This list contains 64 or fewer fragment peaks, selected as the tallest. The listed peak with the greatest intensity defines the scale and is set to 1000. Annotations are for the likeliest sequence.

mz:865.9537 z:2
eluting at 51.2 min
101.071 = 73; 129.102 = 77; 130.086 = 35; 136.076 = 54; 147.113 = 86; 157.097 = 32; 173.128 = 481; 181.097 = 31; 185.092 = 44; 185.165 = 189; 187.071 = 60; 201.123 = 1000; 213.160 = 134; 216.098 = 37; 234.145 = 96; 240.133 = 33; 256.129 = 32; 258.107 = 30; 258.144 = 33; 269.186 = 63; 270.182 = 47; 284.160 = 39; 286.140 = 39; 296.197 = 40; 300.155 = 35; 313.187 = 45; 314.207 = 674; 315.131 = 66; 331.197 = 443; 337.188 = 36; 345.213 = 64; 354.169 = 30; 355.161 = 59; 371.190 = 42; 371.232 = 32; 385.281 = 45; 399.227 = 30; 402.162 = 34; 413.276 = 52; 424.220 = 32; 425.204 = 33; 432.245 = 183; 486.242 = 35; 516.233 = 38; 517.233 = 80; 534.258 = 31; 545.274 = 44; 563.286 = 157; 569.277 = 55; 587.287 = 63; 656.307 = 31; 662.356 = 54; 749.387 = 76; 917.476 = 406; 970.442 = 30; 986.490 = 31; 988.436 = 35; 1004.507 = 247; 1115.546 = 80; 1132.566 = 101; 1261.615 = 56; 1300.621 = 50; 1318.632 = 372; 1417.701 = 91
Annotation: 101.07 (imm Q) | 129.10 (y1-18) | 130.09 (y1-17) | 147.11 (y1) | 157.10 (internal VG) | 173.13 (a2) | 185.09 (internal SP) | 185.17 (internal VL-28) | 187.07 (internal GE) | 201.12 (b2) | 213.16 (internal VL) | 216.10 (internal QS) | 234.15 (y2) | 240.13 (internal ASV-18) | 256.13 (internal SPA) | 258.11 (internal EQ) | 258.14 (internal ASV) | 270.18 (internal LVG) | 286.14 (internal VGE) | 296.20 (b3-18) | 313.19 (y3-18) | 314.21 (b3) | 315.13 (internal GEQ) | 331.20 (y3) | 385.28 (a4) | 399.23 (internal LVGE) | 402.16 (internal GEQS) | 413.28 (b4) | 432.25 (y4) | 545.27 (y5-18) | 563.29 (y5) | 587.29 (internal PASVMT) | 662.36 (y6) | 749.39 (y7) | 917.48 (y9) | 986.49 (y10-18) | 1004.51 (y10) | 1115.55 (y11-17) | 1132.57 (y11) | 1261.62 (y12) | 1300.62 (y13-18) | 1318.63 (y13) | 1417.70 (y14)
Likeliest peptide: TVLVGEQSPASVMTPSK [99%]
Modifications: none | Molecular formula: C74H127N19O26S | Precursor mass error: +0.5 ppm | Matched intensity: 87% | Bond coverage: 14 of 16 | Precursor neutral mass: 1729.893 Da | Stretches of unproven order: T1-V2, P9-A10

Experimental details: This sample is of Drosophila melanogaster origin. Proteolytic enzyme: trypsin. Fragment spectra were generated by HCD and measured on Q Exactive.